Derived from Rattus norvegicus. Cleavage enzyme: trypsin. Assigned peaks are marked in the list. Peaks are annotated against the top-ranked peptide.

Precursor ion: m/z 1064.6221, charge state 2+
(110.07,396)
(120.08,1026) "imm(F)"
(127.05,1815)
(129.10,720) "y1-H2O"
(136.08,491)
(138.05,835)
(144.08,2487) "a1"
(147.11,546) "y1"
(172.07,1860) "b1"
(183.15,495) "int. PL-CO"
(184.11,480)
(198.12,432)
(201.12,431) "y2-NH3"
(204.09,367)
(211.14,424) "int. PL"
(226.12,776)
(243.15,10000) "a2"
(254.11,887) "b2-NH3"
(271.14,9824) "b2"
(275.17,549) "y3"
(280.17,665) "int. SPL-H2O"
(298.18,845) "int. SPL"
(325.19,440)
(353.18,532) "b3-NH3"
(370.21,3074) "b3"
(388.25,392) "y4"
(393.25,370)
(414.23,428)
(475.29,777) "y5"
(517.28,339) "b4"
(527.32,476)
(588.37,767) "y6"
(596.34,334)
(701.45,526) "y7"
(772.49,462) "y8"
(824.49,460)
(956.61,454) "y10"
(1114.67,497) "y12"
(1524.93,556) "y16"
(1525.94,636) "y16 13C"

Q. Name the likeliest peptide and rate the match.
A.
1. [Carbamidomethyl]-NVVFSPLSISAALAILSLGAK, probability 0.90

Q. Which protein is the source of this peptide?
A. Serine protease inhibitor A3K (Serpina3k, P05545), residues 68 to 88 (other genes whose proteins hold it: 1).

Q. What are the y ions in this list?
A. y1, y3, y4, y5, y6, y7, y8, y10, y12 and y16.

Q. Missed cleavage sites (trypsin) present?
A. The peptide contains none.